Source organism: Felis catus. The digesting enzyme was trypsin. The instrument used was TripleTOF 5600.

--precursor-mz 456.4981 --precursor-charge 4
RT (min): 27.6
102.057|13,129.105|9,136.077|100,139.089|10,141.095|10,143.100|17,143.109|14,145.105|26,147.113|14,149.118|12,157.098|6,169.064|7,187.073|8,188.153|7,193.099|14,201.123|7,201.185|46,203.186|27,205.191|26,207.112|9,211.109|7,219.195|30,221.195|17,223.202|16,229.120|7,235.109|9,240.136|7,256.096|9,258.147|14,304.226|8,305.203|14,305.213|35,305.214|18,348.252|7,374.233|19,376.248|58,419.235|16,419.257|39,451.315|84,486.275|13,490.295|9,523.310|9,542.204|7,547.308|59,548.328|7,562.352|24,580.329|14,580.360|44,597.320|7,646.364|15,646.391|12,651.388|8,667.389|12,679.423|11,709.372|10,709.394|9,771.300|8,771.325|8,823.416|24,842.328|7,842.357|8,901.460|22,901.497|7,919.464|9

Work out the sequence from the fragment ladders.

The precursor appears at m/z 456.4981 with charge 4+; its neutral mass is 1821.963 Da.

In the y series, reading runs from the C-terminus and begins at water plus a proton (19.018):
y1 451.315: +432.297 = K(+304.21)
y2 580.360: +129.045 = E
y3 667.389: +87.029 = S
Intact peptide (MH+) less the final y ion: 1155.58 = an unresolved gap

b series (read from the N-terminus; start 1.007, a proton):
b1 376.248: +375.241 = A with the terminal +304.21
b2 523.310: +147.062 = F
b3 580.329: +57.019 = G
b4 709.372: +129.043 = E
b5 823.416: +114.044 = N

The complement of y 667.389 lies 333.17 from b 823.416: an unresolved gap

These steps get as far as [iTRAQ8plex]-AFGEN<gap 333.17>SEK[iTRAQ8plex], leaving the gaps open.

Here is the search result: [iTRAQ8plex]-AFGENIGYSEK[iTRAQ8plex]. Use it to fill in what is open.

Gap 333.17 -> IGY (333.169)
Total: 1821.972 Da calculated, 1821.963 Da from the precursor.

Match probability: 0.99
Assignments: imm Y at 136.077 | tag ion at 305.213 | a_1 at 348.252 | b_1 at 376.248 | y_1 at 451.315 | b_2 at 523.310 | y_2-H2O at 562.352 | b_3 at 580.329 | y_2 at 580.360 | y_3 at 667.389 | b_4 at 709.372 | b_5 at 823.416 | b_6-NH3 at 919.464